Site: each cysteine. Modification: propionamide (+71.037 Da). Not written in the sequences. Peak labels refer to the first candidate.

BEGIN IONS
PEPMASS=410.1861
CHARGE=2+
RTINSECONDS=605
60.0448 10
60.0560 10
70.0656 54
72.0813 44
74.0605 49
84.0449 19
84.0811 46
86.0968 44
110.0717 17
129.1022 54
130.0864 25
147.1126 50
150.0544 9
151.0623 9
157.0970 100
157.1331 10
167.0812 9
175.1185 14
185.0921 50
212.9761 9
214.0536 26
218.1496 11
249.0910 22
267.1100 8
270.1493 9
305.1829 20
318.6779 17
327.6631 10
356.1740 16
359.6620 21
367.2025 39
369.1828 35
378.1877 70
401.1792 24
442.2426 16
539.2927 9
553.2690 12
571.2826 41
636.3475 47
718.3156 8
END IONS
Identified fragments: y1 at 147.11; y2 at 218.15; y3 at 305.18; y4 at 442.24; y5 at 571.28; y6 at 718.32; y6++ at 359.66; b2 at 249.09; y1-H2O at 129.10; y1-NH3 at 130.09; y5-H2O at 553.27; y6-CH4SO++ at 327.66; b2-CH4SO at 185.09; a1 at 74.06; precursor-CH4SO++ at 378.19; precursor-H2O++ at 401.18; imm(S) at 60.04; imm(E-H2O) at 84.04; imm(K-NH3) at 84.08; imm(H) at 110.07
Likeliest peptide: TM(+15.99)EHSAK (confident)
Modifications: oxidation on M2
Chemical formula: C32H54N10O13S
Theoretical neutral mass: 818.3593 Da
Bonds covered: 6 of 6
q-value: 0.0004
Precursor neutral mass: 818.358 Da
Termini: one end was not made by the enzyme
Residues whose order the peaks leave open: none

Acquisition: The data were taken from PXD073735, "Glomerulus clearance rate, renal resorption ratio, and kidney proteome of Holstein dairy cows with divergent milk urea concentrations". This sample is of Bos taurus origin. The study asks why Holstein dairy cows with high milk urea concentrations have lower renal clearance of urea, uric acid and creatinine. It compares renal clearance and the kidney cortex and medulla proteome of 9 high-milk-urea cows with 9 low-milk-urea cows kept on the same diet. Experimental condition: strain: German Holstein; material: kidney cortex and medulla; medium: total mixed ration, 15% crude protein. The peptides come from proteins digested with trypsin. Acquired on Q Exactive HF.